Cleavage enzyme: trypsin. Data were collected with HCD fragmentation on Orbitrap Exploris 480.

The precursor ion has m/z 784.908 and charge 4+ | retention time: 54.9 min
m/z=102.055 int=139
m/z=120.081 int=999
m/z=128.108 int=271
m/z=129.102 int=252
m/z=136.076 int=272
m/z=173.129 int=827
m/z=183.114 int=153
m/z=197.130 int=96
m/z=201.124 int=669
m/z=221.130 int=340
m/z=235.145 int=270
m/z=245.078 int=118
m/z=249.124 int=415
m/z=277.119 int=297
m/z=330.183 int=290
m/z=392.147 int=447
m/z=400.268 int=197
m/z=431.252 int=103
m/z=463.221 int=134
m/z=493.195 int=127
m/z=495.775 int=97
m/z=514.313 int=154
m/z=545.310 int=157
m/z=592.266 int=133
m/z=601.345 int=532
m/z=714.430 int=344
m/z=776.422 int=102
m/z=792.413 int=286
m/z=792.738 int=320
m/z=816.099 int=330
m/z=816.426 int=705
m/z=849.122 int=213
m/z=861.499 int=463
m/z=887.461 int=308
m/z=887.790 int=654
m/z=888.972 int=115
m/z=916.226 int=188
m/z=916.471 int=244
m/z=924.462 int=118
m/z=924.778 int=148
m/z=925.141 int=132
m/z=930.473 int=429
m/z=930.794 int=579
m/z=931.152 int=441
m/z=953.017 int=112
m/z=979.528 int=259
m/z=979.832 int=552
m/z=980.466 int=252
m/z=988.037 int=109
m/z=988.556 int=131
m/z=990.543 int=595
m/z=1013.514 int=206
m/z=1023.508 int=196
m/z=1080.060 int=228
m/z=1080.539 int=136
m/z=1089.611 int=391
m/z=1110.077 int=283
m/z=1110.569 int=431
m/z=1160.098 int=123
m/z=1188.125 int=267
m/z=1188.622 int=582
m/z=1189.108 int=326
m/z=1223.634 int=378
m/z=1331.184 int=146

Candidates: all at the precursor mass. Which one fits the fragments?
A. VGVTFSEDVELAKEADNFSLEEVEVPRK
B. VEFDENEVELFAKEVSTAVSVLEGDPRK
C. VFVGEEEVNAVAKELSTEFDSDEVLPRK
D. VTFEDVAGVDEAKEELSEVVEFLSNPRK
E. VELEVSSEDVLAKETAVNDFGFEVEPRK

D

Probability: 0.90
Marked peaks:
400.268 y3+
514.313 y4+
601.345 y5+
714.430 y6+
861.499 y7+
431.252 y7++
990.543 y8+
495.775 y8++
1089.611 y9+
545.310 y9++
988.037 y17++
1110.077 y19++
1188.125 y21++
792.413 y21+++
1223.634 y22++
816.099 y22+++
849.122 y23+++
887.461 y24+++
930.473 y25+++
201.124 b2+
592.266 b5+
129.102 y1-H2O+
979.528 y17-NH3++
183.114 b2-H2O+
330.183 b3-H2O+
173.129 a2+
221.130 internal TF-CO
245.078 internal ED
249.124 internal TF
277.119 internal FE
392.147 internal FED
493.195 internal TFED
102.055 E immonium
120.081 F immonium
816.426 y22+++ isotope
887.790 y24+++ isotope
1110.569 y19++ isotope
1188.622 y21++ isotope